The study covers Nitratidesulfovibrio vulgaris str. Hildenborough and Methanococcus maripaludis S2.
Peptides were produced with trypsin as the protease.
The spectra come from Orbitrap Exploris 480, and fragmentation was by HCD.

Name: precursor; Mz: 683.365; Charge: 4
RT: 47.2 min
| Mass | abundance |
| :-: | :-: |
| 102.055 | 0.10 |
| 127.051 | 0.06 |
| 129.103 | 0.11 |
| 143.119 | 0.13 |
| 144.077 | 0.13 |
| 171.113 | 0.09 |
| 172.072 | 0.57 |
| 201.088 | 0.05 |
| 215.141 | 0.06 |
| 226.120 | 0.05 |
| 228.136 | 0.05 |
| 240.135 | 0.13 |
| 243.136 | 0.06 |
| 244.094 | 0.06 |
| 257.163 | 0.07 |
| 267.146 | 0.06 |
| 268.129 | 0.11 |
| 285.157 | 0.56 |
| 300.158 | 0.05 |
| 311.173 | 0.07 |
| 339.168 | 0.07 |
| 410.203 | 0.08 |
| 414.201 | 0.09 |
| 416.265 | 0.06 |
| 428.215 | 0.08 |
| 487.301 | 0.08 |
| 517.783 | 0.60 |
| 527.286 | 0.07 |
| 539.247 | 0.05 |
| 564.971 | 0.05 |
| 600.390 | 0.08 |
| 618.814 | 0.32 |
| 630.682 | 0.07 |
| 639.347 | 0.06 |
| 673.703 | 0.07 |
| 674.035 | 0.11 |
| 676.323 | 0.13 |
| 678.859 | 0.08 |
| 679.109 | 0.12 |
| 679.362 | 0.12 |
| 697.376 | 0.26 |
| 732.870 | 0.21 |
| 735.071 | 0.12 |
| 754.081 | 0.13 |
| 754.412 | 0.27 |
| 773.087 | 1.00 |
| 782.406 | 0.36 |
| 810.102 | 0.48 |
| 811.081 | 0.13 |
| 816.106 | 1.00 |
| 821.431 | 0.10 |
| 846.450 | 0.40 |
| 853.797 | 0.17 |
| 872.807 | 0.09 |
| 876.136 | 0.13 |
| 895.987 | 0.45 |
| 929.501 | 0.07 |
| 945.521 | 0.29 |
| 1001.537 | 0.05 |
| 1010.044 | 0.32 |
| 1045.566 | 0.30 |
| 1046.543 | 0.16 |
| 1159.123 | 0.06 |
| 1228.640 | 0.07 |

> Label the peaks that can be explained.
821.431 (y7+), 517.783 (y9++ +GR), 618.814 (y11++ +SD), 676.323 (y12++ +D), 732.870 (y13++ +L), 782.406 (y14++ +V), 846.450 (y15++ +K), 895.987 (y16++ +V), 945.521 (y17++ +V), 630.682 (y17+++), 1010.044 (y18++ +E), 673.703 (y18+++), 1045.566 (y19++ +A), 697.376 (y19+++), 735.071 (y20+++ +L), 754.081 (y21+++ +G), 1159.123 (y22++ +G), 773.087 (y22+++), 816.106 (y23+++ +E), 853.797 (y24+++ +L), 872.807 (y25+++ +G), 172.072 (b2+ +NG), 285.157 (b3+ +L), 414.201 (b4+ +E), 1001.537 (y18-NH3++), 267.146 (b3-H2O+), 268.129 (b3-NH3+), 144.077 (a2+), 257.163 (a3+), 678.859 (precursor-H2O++++), 679.109 (precursor-NH3++++), 143.119 (int. GL-CO), 171.113 (int. GL), 201.088 (int. AE), 215.141 (int. LE-CO), 228.136 (int. GGL), 243.136 (int. LE), 244.094 (int. EGG), 300.158 (int. GLE), 102.055 (E immonium), 674.035 (y18+++ 13C), 679.362 (precursor-NH3++++ 13C), 754.412 (y21+++ 13C)

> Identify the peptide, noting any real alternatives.
NGLEGGLAEVVKVLDSDGRPTPFFGR
Match confidence: confident